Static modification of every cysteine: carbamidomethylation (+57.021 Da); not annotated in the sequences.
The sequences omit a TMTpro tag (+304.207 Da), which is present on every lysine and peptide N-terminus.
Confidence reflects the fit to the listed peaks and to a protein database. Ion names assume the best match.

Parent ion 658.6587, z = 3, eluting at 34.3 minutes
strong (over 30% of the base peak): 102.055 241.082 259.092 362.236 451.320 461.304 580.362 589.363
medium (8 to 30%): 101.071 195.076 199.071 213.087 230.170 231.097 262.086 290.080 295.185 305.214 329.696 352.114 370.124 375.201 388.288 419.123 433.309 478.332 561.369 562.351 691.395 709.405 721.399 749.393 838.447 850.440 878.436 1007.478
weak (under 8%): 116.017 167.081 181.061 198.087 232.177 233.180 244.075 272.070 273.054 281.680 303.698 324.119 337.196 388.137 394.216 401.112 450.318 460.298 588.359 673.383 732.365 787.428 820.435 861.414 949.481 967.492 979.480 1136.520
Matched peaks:
101.071 → Imm-Q
102.055 → Imm-E
231.097 → internal EE-CO
241.082 → internal EE-H2O
259.092 → internal EE
262.086 → internal CE-CO
272.070 → internal CE-H2O
281.680 → y2-H2O++
290.080 → internal CE
305.214 → whole tag
362.236 → b1
370.124 → internal EEE-H2O
388.137 → internal EEE
401.112 → internal CEE-H2O
419.123 → internal CEE
433.309 → a2
451.320 → y1
461.304 → b2
561.369 → a3
562.351 → y2-H2O
580.362 → y2
589.363 → b3
691.395 → y3-H2O
709.405 → y3
721.399 → a4
732.365 → b4-NH3
749.393 → b4
820.435 → y4-H2O
838.447 → y4
850.440 → a5
861.414 → b5-NH3
878.436 → b5
949.481 → y5-H2O
967.492 → y5
979.480 → a6
1007.478 → b6
1136.520 → b7
Match: GVQCEEEEEEK
Reliability: 99%
Mods: only the fixed ones
Theoretical neutral mass: 1972.9545 Da
Backbone bonds with an ion: 10 of 10
Source protein: Gephyrin (GPHN, Q9NQX3)
Protein positions: 209-219
Neutral mass: 1972.954 Da
Stretches of unproven order: none

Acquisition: The biological material was derived from Homo sapiens. Sample conditions: strain: PC3; fraction: 18. Proteolytic enzyme: trypsin. For these measurements the instrument was Q Exactive and fragmentation was done by HCD.